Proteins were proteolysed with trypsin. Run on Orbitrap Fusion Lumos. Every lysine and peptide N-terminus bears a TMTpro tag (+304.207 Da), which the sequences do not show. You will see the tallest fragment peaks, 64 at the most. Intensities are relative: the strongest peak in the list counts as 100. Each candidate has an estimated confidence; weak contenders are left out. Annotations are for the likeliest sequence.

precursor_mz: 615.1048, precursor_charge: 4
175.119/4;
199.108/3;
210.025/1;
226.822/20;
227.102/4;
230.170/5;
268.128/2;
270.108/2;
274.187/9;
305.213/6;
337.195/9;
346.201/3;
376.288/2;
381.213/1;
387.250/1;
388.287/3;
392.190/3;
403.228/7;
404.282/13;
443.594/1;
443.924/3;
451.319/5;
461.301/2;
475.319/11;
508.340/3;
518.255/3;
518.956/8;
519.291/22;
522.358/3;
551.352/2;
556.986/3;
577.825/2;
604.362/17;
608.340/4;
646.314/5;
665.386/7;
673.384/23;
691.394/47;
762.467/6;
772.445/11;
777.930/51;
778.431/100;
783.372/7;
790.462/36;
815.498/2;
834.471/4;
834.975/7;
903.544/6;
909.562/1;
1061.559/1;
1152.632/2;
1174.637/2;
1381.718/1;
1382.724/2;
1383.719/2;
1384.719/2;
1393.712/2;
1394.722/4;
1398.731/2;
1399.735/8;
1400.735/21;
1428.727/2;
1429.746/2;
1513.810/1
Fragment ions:
y10++: 777.930
b4: 691.394
b5: 790.462
b4-H2O: 673.384
b3: 604.362
b1: 404.282
b2: 475.319
b5-H2O: 772.445
y2: 274.187
y10+++: 518.956
y3: 403.228
y6: 783.372
a5: 762.467
b6: 903.544
intact tag: 305.213
y5: 646.314
y7++: 608.340
internal PE: 227.102
y1: 175.119
y11++: 834.471
y4: 518.255
y6++: 392.190
internal PE-CO: 199.108
a1: 376.288
y8+++: 443.594
Best hit: VAESVIPEIKHQDEVR, confident, 99%
Mods: only the fixed ones | Molecular formula: C96[13C]14H183N25[15N]4O33 | Monoisotopic mass: 2456.3884 Da | Precursor mass error: +0.7 ppm | Bonds covered: 14 of 15 | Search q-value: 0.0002 | Order not fixed by the main ion series: P7-E8